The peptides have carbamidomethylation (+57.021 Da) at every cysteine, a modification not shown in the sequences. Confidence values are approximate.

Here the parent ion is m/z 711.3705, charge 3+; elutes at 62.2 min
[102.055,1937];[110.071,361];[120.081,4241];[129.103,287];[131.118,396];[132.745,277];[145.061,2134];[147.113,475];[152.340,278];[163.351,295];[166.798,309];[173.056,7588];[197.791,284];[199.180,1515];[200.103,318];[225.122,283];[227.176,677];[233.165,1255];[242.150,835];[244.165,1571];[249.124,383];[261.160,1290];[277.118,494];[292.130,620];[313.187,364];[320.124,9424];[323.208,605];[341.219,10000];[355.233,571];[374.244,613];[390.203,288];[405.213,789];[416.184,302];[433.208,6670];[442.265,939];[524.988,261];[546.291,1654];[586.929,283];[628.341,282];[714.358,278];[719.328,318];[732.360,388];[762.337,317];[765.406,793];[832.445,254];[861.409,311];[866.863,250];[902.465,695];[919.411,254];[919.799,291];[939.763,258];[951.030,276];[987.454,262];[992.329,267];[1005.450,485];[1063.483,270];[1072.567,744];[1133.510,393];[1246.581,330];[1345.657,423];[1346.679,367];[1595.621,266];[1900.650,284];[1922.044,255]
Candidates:
1. [Carbamyl]-EFLLLQASDGIHHWTPPK (confident)
Mass error: +2.2 ppm; Explained intensity: 85%; Bonds covered: 13 of 17; Source protein: Bis(5'-nucleosyl)-tetraphosphatase [asymmetrical] (NUDT2, P50583); Residues: 25-42; Order not shown by the fragments: L5-Q6, A7-D9, G10-I11
Labelled peaks: 102.06: E immonium, 110.07: H immonium, 120.08: F immonium, 129.10: y1-H2O+, 145.06: a1+, 147.11: y1+, 173.06: b1+, 199.18: internal LL-CO, 200.10: internal QA, 227.18: internal LL, 233.17: internal FL-CO, 242.15: internal LQ, 244.17: y2+, 261.16: internal FL, 292.13: a2+, 313.19: internal LQA, 320.12: b2+, 323.21: y3-H2O+, 341.22: y3+, 355.23: internal LLQ, 374.24: internal FLL, 405.21: a3+, 433.21: b3+, 442.27: y4+, 546.29: b4+, 628.34: y5+, 765.41: y6+, 902.47: y7+, 1072.57: y9+, 1345.66: y12+

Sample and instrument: The specimen is from Homo sapiens. Precursors were fragmented using HCD.